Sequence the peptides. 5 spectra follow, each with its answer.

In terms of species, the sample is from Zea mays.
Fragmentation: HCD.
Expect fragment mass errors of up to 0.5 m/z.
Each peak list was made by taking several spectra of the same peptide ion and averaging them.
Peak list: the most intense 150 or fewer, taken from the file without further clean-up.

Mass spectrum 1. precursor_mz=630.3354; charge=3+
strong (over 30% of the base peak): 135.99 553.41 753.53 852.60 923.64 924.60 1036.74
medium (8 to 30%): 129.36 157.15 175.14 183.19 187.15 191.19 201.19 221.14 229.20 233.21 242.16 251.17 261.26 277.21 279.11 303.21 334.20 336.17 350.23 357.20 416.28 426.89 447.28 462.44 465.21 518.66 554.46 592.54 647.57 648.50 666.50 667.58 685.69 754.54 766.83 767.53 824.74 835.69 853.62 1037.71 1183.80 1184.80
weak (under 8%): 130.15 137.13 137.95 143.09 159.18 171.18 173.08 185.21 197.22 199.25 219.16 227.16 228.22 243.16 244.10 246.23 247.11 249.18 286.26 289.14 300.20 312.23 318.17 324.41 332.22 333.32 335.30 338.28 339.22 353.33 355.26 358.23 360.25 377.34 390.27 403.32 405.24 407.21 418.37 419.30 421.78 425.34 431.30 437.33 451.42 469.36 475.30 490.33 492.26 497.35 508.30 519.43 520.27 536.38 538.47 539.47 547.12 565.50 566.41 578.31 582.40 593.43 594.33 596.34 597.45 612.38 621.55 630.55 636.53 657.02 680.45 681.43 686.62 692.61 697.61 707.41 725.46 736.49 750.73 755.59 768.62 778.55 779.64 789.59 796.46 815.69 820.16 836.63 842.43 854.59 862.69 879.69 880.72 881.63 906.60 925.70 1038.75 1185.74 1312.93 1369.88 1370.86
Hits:
1. GALDYGEFLAVSLHLQR | 99%
Modifications: none | Elemental formula: C86H133N23O25
Assignments:
135.99 immonium Y
157.15 y1-H2O
175.14 y1
242.16 b3
277.21 y4 2+
286.26 y2-NH3
303.21 y2
357.20 b4
416.28 y3
426.89 y7 2+
462.44 y8 2+
536.38 y4-NH3
553.41 y4
554.46 y4 iso1
592.54 y10 2+
666.50 y5
667.58 y5 iso1
685.69 y12 2+
753.53 y6
754.54 y6 iso1
766.83 y13 2+
824.74 y14 2+
852.60 y7
853.62 y7 iso1
923.64 y8
924.60 y8 iso1
1036.74 y9
1037.71 y9 iso1
1183.80 y10
1184.80 y10 iso1
1369.88 y12
1370.86 y12 iso1

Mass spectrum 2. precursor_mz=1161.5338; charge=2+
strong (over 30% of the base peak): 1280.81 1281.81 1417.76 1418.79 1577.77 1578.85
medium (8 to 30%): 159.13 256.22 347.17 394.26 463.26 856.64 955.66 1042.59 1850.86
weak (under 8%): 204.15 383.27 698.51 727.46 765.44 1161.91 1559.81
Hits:
1. GVIAMSWC[Carbamidomethyl]PYDSSFLLTC[Carbamidomethyl]SK | 90%
Modifications: carbamidomethylation on C8 and carbamidomethylation on C18 | Elemental formula: C103H156N24O31S3
Assignments:
159.13 immonium W
394.26 y3
727.46 b7-H2O
955.66 y8
1042.59 y9
1280.81 b11
1281.81 b11 iso1
1417.76 y12
1418.79 y12 iso1
1559.81 y13-H2O
1577.77 y13
1578.85 y13 iso1
1850.86 y15

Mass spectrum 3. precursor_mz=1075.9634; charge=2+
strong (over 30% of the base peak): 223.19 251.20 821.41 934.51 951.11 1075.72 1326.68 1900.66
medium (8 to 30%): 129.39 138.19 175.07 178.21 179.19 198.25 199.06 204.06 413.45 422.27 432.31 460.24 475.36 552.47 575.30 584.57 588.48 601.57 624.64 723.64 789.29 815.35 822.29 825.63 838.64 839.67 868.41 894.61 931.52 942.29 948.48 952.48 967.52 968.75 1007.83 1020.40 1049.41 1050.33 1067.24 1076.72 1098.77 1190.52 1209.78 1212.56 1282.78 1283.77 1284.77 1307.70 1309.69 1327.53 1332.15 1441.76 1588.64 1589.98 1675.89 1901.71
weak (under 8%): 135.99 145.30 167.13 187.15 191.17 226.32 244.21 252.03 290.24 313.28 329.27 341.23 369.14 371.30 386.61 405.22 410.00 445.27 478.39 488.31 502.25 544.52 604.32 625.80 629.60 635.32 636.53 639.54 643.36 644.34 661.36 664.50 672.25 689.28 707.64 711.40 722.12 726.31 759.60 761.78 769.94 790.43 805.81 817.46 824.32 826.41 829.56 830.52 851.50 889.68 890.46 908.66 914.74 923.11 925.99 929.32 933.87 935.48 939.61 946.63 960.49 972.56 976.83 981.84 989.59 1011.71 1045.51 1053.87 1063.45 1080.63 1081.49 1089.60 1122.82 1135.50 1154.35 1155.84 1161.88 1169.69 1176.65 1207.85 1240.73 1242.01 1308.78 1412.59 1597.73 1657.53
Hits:
1. HLPGASFDNYDIC[Carbamidomethyl]GEANDR | 99%
Modifications: carbamidomethylation on C13 | Elemental formula: C90H131N27O33S
Assignments:
175.07 y1
223.19 a2
251.20 b2
290.24 y2
405.22 b4
475.36 y4
604.32 y5
643.36 y6-H2O
661.36 y6
821.41 y7
822.29 y7 iso1
825.63 b8
838.64 y14 2+
931.52 b17 2+
934.51 y8
935.48 y8 iso1
939.61 b9
951.11 y17 2+
1007.83 y18 2+
1049.41 y9
1050.33 y9 iso1
1067.24 precursor-H2O 2+
1212.56 y10
1326.68 y11
1327.53 y11 iso1
1441.76 y12
1588.64 y13
1675.89 y14
1900.66 y17
1901.71 y17 iso1

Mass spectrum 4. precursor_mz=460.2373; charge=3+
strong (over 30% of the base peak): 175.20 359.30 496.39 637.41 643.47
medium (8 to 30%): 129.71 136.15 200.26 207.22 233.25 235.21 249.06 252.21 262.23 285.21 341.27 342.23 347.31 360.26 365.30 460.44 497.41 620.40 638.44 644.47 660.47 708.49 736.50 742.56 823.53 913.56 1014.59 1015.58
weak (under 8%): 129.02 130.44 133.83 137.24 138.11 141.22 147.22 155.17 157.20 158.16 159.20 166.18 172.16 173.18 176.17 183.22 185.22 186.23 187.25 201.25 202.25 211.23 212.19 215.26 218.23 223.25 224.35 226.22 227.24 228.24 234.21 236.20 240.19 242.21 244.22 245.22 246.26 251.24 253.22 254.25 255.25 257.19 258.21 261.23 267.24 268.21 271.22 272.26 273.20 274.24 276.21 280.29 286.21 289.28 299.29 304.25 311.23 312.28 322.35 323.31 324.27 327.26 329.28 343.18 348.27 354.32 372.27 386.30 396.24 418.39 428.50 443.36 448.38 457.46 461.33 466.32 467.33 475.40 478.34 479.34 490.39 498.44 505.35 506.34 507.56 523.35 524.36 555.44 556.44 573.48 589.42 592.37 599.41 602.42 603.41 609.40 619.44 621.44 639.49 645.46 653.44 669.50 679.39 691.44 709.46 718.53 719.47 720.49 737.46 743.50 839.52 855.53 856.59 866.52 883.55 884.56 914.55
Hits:
1. HNLTGNVFHPSR | 99%
Modifications: none | Elemental formula: C60H91N21O17
Assignments:
175.20 y1
235.21 b2-NH3
252.21 b2
262.23 y2
341.27 y3-H2O or b9 3+
342.23 y3-NH3
347.31 b3-H2O
359.30 y3
360.26 y3 iso1
365.30 b3
466.32 b4
467.33 b4 iso1
496.39 y4
497.41 y4 iso1
523.35 b5
620.40 b6-NH3
637.41 b6
638.44 b6 iso1
643.47 y5
736.50 b7
737.46 b7 iso1
742.56 y6
743.50 y6 iso1
856.59 y7
883.55 b8
884.56 b8 iso1
913.56 y8
914.55 y8 iso1
1014.59 y9
1015.58 y9 iso1

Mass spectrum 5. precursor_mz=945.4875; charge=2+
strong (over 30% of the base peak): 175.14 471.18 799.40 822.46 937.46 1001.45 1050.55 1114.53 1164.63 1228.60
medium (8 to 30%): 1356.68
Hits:
1. FGTDLELLDSPGILPM[Oxidation]R | 90%
Modifications: oxidation on M16 | Elemental formula: C84H136N20O27S
Assignments:
175.14 y1
799.40 y7
937.46 precursor-NH3 2+
1001.45 y9
1114.53 y10
1356.68 y12